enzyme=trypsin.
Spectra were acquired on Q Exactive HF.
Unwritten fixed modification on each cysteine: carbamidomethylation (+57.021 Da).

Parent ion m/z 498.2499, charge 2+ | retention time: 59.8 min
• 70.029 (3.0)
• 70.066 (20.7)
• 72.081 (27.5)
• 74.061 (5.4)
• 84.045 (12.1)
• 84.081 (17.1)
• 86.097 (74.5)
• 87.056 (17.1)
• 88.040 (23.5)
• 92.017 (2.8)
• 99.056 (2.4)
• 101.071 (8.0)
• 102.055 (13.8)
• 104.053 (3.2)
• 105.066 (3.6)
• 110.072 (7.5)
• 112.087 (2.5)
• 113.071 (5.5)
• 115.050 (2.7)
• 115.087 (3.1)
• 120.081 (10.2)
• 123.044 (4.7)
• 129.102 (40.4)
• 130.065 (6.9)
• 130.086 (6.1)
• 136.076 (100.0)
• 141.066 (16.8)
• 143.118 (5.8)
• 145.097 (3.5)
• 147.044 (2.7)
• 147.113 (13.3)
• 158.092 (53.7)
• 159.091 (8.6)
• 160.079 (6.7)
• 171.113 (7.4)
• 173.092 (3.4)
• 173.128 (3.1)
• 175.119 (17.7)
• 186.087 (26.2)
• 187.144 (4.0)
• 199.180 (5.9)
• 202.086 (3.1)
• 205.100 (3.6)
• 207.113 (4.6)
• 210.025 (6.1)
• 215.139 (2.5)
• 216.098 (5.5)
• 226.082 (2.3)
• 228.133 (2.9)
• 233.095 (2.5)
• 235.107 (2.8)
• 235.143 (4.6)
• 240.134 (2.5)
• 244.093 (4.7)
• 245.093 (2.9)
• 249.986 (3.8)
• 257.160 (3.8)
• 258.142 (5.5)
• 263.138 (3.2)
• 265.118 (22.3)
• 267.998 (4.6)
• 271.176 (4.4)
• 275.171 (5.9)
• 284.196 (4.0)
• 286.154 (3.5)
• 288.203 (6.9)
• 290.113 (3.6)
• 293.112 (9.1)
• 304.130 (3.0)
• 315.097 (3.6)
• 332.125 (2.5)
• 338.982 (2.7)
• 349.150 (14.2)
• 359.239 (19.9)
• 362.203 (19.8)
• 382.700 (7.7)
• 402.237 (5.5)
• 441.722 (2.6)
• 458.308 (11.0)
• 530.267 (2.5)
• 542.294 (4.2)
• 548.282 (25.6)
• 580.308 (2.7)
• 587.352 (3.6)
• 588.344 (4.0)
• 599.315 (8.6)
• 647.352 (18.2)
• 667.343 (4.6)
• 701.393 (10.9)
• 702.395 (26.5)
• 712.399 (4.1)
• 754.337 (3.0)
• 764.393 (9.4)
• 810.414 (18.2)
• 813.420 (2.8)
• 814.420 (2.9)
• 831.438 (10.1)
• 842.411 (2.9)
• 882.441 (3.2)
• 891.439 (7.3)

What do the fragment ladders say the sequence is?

The precursor m/z of 498.2499 at charge 2+ translates to a neutral mass of 994.485 Da.

y ladder, read from the C-terminal end, beginning with water plus a proton (19.018):
y1 147.113: +128.095 = K
y2 275.171: +128.058 = Q
y3 362.203: +87.032 = S
y4 548.282: +186.079 = W
y5 647.352: +99.070 = V
y6 810.414: +163.062 = Y
Subtract the last y ion from the whole peptide (MH+): 185.08 = a gap that could be A + N, or G + Q

b fragments, read from the N-terminus, starting with one proton (1.007):
b2 186.087: +185.080 = a gap that could be A + N, or G + Q
b3 349.150: +163.063 = Y

So far the sequence reads <185.080>YVWSQK, with masses in place of the unread parts.

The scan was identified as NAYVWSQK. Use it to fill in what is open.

NA accounts for the 185.080 gap (calc. 185.080).
Calculated mass 994.487 Da; observed 994.485 Da.

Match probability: 99%
Interpreted peaks:
ion	m/z
imm. Y	136.08
a2	158.09
y1-H2O	129.10
imm. V	72.08
b2	186.09
y4	548.28
y3	362.20
y6	810.41
y5	647.35
imm. K-NH3	84.08
a1	87.06
b3	349.15
y1	147.11
imm. Q-NH3	84.05
imm. W	159.09
imm. Q	101.07
y1-NH3	130.09
y2	275.17
y2-NH3	258.14
y2-H2O	257.16
b3-NH3	332.13
y4-H2O	530.27